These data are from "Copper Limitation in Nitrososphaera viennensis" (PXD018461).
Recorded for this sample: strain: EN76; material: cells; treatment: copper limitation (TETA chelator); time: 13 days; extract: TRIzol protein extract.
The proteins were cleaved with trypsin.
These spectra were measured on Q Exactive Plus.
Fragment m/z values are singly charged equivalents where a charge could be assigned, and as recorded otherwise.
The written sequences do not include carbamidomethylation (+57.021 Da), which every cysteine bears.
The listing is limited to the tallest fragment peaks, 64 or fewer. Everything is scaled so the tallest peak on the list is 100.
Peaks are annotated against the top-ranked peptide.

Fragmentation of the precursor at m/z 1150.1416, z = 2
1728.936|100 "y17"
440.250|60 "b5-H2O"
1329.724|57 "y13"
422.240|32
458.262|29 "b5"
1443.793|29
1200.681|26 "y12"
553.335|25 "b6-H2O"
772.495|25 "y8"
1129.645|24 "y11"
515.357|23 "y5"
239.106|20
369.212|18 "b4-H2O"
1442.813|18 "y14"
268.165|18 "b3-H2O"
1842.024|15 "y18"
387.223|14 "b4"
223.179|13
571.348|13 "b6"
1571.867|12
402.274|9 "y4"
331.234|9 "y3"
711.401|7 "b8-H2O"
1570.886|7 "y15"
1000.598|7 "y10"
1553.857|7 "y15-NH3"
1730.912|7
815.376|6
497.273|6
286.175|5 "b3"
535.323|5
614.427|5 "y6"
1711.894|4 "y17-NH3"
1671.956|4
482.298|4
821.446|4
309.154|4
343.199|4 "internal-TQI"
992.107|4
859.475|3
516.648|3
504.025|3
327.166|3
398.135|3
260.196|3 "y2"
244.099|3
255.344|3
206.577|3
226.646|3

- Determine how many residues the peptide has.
  Residues: 23.

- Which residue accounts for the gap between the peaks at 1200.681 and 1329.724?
  With a residue mass of 129.043, glutamate (E) matches the gap of 129.043.

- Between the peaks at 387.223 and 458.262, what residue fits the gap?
  The peaks are 71.039 apart, matching alanine (A) with residue mass 71.037.

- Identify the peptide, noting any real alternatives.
  ATLTALGTQIEAEDISAVLAAIK
Confidence: 99%
Alternatives: n/a

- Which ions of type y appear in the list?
  y2, y3, y4, y5, y6, y8, y10, y11, y12, y13, y14, y15, y17 and y18.

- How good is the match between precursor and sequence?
  The calculated m/z comes out at 1150.1414, for an error of +0.2 ppm.

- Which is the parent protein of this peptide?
  Thiamine-binding protein domain-containing protein (NVIE_030150, A0A060HWA1), residues 37 to 59.

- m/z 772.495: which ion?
  What appears at m/z 772.495 is y8, namely the last 8 residues (SAVLAAIK), charge 1+.